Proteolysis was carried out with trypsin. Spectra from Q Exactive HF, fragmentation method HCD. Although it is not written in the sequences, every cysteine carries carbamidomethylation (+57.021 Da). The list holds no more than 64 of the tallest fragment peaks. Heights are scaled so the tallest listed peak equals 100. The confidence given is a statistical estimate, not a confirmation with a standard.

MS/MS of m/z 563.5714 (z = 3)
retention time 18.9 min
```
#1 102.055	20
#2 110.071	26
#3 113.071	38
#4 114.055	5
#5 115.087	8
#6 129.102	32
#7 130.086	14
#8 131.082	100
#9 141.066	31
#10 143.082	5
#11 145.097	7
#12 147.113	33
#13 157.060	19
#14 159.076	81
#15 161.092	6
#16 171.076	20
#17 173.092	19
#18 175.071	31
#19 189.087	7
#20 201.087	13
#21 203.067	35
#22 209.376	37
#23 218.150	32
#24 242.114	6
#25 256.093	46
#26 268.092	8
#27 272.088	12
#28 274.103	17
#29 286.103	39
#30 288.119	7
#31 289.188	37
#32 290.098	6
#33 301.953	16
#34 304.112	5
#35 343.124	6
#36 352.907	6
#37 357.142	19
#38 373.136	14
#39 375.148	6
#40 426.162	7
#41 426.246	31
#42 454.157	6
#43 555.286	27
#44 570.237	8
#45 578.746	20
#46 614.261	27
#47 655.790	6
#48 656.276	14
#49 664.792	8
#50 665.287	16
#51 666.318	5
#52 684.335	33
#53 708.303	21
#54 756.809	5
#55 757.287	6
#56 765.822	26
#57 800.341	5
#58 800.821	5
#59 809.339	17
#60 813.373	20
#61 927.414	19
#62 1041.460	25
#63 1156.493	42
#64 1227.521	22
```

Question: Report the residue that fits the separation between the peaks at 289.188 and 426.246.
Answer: The separation is 137.058, consistent with histidine (H) at residue mass 137.059.

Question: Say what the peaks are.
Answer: y1 +K = 147.113; y2 +A = 218.150; y3 +A = 289.188; y3^2 = 145.097; y4 +H = 426.246; y5 +E = 555.286; y6 +E = 684.335; y7 +E = 813.373; y8 +N = 927.414; y9 +N = 1041.460; y10 +D = 1156.493; y10^2 = 578.746; y11 +A = 1227.521; y11^2 = 614.261; y12^2 +T = 664.792; y13^2 +S = 708.303; y14^2 +D = 765.822; y15^2 +S = 809.339; b2 +AS = 159.076; b3 +D = 274.103; y1-H2O = 129.102; y1-NH3 = 130.086; y6-H2O = 666.318; y10-NH3^2 = 570.237; y12-H2O^2 = 655.790; y12-NH3^2 = 656.276; y14-H2O^2 = 756.809; y15-NH3^2 = 800.821; b2-H2O = 141.066; b3-H2O = 256.093; b4-H2O = 343.124; a2 = 131.082; AA-CO internal = 115.087; AA internal = 143.082; ST-CO internal = 161.092; ST-H2O internal = 171.076; TA internal = 173.092; SD-CO internal = 175.071; ST internal = 189.087; SD internal = 203.067; SDS-H2O internal = 272.088; DST-H2O internal = 286.103; TAD internal = 288.119; SDS internal = 290.098; DST internal = 304.112; NEE internal = 373.136; DSTA internal = 375.148; imm. E = 102.055; imm. H = 110.071

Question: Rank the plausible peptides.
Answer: ASDSTADNNEEEHAAK
How sure: firm
Other possibilities: none close

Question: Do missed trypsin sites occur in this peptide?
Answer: It has none.

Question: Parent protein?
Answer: TSK-associating protein 1 (TSA1, F4ICX9), residues 281 to 296 (other genes whose proteins hold it: 4).

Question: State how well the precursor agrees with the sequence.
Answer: The computed m/z is 563.5713; the error is therefore +0.1 ppm.